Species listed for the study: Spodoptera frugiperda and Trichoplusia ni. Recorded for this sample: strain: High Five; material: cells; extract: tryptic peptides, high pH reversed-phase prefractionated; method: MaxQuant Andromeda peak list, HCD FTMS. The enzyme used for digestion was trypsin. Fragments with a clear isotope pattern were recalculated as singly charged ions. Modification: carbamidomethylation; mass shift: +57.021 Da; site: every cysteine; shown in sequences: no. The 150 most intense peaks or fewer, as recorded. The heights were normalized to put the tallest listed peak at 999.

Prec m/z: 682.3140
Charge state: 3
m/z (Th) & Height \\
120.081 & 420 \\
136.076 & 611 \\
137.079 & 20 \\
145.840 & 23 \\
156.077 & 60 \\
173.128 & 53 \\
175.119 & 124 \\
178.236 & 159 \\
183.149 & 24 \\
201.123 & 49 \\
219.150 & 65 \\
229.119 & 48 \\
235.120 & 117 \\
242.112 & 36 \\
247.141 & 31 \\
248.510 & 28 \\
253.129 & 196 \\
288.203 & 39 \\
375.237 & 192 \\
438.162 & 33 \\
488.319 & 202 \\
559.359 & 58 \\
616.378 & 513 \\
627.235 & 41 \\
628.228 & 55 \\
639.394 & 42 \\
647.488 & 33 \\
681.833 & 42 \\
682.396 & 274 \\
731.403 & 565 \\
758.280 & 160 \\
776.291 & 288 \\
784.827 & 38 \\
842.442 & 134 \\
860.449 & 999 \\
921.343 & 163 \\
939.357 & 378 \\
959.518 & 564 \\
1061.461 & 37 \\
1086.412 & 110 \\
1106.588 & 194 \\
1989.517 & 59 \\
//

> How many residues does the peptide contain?
Residue count: 19.

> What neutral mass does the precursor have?
2043.920 Da, where the mass equals 3 times (m/z − 1.00728).

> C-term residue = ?
R, arginine.

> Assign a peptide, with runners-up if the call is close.
1) QGDTADGMYFVEDGAISIR [99%]

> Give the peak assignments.
  175.119 y1+ +R
  288.203 y2+ +I
  375.237 y3+ +S
  488.319 y4+ +I
  559.359 y5+ +A
  616.378 y6+ +G
  731.403 y7+ +D
  860.449 y8+ +E
  959.518 y9+ +V
  1106.588 y10+ +F
  776.291 b8+
  939.357 b9+ +Y
  1086.412 b10+ +F
  842.442 y8-H2O+
  627.235 b7-H2O+
  628.228 b7-NH3+
  758.280 b8-H2O+
  921.343 b9-H2O+
  173.128 internal-IS-CO
  201.123 internal-IS
  229.119 internal-VE
  120.081 imm F
  136.076 imm Y
  137.079 imm Y isotope

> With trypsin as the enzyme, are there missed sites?
No missed cleavages.

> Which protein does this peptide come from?
cAMP-dependent protein kinase type II regulatory subunit (LOC113494793, A0A7E5VLJ2, Trichoplusia ni), residues 277 to 295.